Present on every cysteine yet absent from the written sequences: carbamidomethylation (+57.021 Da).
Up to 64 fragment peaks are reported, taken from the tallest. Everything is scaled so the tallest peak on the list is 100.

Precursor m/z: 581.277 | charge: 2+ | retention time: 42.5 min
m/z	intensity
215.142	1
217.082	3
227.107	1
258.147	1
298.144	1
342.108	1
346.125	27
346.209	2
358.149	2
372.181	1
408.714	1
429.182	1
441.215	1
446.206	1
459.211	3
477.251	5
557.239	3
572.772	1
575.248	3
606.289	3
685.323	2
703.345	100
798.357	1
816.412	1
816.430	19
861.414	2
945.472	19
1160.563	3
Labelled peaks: [(346.209, "y3 +AQK"), (477.251, "y4 +M"), (606.289, "y5 +E"), (703.345, "y6 +P"), (816.430, "y7 +L"), (408.714, "y7^2"), (945.472, "y8 +E"), (217.082, "b2 +SE"), (346.125, "b3 +E"), (459.211, "b4 +L"), (258.147, "y2-NH3"), (429.182, "int PEMA"), (557.239, "int PEMAQ")]
ID: SEELPEMAQK (0.99)
Theoretical neutral mass: 1160.5383 Da
Matched intensity: 89%
Cleavages seen: 6 of 9
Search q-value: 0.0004
From protein: Virion protein (A0A6M4B745)
Protein positions: 366-375
Measured neutral mass: 1160.539 Da
Peptide ends: one end was not made by the enzyme
Residues the ladder does not order: S1-E2, A8-K10

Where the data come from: Proteolysis was carried out with trypsin. Acquisition instrument: timsTOF HT.